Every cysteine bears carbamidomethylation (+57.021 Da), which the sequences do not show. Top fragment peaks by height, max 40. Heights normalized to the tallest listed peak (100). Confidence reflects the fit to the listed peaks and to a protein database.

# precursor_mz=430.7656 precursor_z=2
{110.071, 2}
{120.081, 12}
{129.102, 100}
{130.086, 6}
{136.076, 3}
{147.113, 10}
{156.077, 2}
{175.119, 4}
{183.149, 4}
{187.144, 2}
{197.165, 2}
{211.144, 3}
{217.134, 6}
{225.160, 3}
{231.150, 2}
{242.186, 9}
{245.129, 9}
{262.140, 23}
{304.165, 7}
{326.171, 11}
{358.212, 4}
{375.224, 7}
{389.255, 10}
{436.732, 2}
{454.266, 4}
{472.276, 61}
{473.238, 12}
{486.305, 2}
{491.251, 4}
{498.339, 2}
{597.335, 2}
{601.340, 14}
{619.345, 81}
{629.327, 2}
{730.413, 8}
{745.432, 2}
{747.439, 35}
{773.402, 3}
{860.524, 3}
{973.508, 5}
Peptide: IKFPIDK
Confidence in the match: almost certain
Could also be: none
Modified residues: none
Molecular formula: C42H69N9O10
Calculated monoisotopic mass: 859.5167 Da
Mass error: -0.1 ppm
Share of listed intensity explained: 90%
Bonds covered: 6 of 6
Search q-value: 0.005
Order not fixed by the main ion series: none
Peaks accounted for: 120.08: imm. F; 129.10: y1-H2O; 130.09: y1-NH3; 147.11: y1; 183.15: internal PI-CO; 211.14: internal PI; 217.13: internal FP-CO; 225.16: b2-NH3; 242.19: b2; 245.13: internal FP; 262.14: y2; 326.17: internal PID; 358.21: internal FPI; 375.22: y3; 389.26: b3; 454.27: y4-H2O; 472.28: y4; 473.24: internal FPID; 486.31: b4; 601.34: y5-H2O; 619.35: y5; 730.41: y6-NH3; 747.44: y6; 860.52: precursor

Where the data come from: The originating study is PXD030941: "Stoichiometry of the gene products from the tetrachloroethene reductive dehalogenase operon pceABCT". The proteins were cleaved with trypsin. Instrument = Orbitrap Exploris 480.